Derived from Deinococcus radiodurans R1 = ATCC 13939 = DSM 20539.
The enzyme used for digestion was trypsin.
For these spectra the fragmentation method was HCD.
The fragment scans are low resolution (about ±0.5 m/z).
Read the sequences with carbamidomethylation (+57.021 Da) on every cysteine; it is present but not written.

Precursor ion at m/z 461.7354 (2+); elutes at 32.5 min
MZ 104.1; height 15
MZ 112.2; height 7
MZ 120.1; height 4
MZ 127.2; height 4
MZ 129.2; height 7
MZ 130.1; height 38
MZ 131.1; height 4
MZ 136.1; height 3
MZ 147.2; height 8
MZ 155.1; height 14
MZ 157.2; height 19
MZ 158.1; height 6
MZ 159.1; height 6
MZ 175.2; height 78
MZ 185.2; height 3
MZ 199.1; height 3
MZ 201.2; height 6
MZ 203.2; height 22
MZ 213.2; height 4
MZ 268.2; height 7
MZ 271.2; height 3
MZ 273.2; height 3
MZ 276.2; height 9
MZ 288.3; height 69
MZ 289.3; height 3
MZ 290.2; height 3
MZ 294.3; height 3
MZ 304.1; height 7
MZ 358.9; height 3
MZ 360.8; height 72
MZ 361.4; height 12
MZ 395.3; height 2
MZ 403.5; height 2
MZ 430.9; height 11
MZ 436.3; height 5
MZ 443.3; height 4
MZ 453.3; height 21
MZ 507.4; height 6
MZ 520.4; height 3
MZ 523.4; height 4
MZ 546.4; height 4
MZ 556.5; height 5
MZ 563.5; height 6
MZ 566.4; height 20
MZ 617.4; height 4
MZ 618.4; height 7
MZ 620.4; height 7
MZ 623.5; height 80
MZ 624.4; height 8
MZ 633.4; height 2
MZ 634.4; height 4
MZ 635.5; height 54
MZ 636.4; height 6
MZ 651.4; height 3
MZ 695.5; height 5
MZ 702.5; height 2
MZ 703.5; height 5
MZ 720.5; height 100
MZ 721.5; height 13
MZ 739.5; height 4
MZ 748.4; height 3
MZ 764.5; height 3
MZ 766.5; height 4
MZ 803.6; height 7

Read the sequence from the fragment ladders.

The 2+ precursor at m/z 461.7354 corresponds to a neutral mass of 921.456 Da.

y series read C-terminus first; origin at water plus a proton (19.018):
y? 453.3: +434.3 = a gap of unknown composition
y? 566.4: +113.1 = L/I
y? 623.5: +57.1 = G
y? 720.5: +97.0 = P
Interval from the last y ion to the full peptide (MH+): 202.0 = a mass that would fit A + M, or D + S, or T + T

Series: b; read from: N-terminus; start: a proton (1.007):
b2 203.2: +202.2 = a mass that would fit A + M, or D + S, or T + T
b? 633.4: +430.2 = a gap of unknown composition
b? 748.4: +115.0 = D
From the final b ion to the whole peptide (MH+ minus water): 156.1 = R

Joining the ladders at b 633.4 and y 453.3: 163.2 = Y

The steps fix <202.2>PGLYDR, where a mass stands for residues that they leave open. I and L are not distinguished.

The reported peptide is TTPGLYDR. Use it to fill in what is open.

Gap 202.2 -> TT (202.095)
Its calculated mass is 921.456 Da, and the precursor gives 921.456.

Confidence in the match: 0.99
Ion assignments:
136.1,imm(Y)
157.2,y1-H2O
175.2,y1 or a2
185.2,b2-H2O
203.2,b2
360.8,y6^2
436.3,y3-NH3
453.3,y3
566.4,y4
623.5,y5
624.4,y5 13C
633.4,b6
702.5,y6-H2O
703.5,y6-NH3
720.5,y6
721.5,y6 13C
748.4,b7
803.6,y7-H2O